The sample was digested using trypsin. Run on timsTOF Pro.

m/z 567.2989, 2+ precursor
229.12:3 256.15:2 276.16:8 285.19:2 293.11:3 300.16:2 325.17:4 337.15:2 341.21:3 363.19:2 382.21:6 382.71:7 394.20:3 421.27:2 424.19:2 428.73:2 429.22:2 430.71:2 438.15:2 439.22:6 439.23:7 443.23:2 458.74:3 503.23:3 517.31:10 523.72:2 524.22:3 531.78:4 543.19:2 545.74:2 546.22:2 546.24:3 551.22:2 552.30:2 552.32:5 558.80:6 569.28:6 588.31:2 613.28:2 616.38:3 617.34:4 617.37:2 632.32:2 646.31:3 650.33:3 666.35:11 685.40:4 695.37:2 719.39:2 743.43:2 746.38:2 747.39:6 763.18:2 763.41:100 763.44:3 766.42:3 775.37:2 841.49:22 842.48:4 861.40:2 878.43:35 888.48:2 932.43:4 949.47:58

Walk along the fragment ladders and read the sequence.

Converting the precursor at m/z 567.2989 (2+) to neutral mass gives 1132.583 Da.

With water plus a proton (19.018) as the starting point, the y ladder from the C-terminus reads:
y2 276.16: +257.14 = a gap (could be E + K, or R + T, in either order)
y3 439.23: +163.07 = Y
y4 552.32: +113.09 = L/I
y5 666.35: +114.03 = N
y6 763.41: +97.06 = P
y7 878.43: +115.02 = D
y8 949.47: +71.04 = A
What is left from the last y ion to MH+: 184.12 = a gap (could be A + L/I, in either order)

That gives {184.12}ADPNLY{257.14}; these steps do not settle the rest. Each L may be isoleucine.

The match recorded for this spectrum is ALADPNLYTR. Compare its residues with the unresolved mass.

Gap 184.12 -> AL (184.121)
Gap 257.14 -> TR (257.149)
The peptide's calculated mass is 1132.588 Da.

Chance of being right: 99%
Fragment assignments: 276.16 (y2), 300.16 (internal LAD), 325.17 (y5-NH3^2+), 382.21 (y6^2+), 430.71 (y7-H2O^2+), 439.23 (y3), 531.78 (y9^2+), 552.32 (y4), 558.80 (parent-NH3^2+), 666.35 (y5), 695.37 (b7), 746.38 (y6-NH3), 763.41 (y6), 861.40 (y7-NH3), 878.43 (y7), 932.43 (y8-NH3), 949.47 (y8)